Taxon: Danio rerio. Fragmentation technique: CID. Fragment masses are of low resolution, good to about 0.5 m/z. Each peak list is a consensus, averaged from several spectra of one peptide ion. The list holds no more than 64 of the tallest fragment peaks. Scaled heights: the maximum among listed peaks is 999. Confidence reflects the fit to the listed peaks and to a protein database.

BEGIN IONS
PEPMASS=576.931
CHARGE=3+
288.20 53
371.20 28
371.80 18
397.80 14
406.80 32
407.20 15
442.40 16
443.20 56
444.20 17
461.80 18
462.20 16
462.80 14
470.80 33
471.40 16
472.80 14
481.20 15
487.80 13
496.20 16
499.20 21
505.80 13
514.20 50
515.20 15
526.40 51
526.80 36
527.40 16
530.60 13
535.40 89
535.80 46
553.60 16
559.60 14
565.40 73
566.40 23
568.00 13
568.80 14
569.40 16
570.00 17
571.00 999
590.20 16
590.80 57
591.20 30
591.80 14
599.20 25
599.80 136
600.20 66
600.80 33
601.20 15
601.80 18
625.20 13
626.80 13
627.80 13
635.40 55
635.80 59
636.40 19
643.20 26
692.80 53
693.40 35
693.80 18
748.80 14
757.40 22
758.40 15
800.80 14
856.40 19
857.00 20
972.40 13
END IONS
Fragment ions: 406.80 = y7++, 443.20 = b4-NH3, 444.20 = b4-NH3 isotope, 470.80 = y8++, 514.20 = b5-NH3, 515.20 = b5-NH3 isotope, 535.40 = y9++, 571.00 = precursor-H2O+++, 599.80 = y10++, 635.40 = y11++, 643.20 = b6-NH3, 692.80 = y12++, 757.40 = y13++
Assignment: QSEDAEEQANTHLTR
Match confidence: 99%
Close rivals: nothing close
PTMs: none | Formula: C68H109N23O30 | Theoretical neutral mass: 1727.7711 Da | Intensity explained: 57% | Cleavages seen: 7 of 14 | Residues whose order the peaks leave open: Q1-S2, A9-R15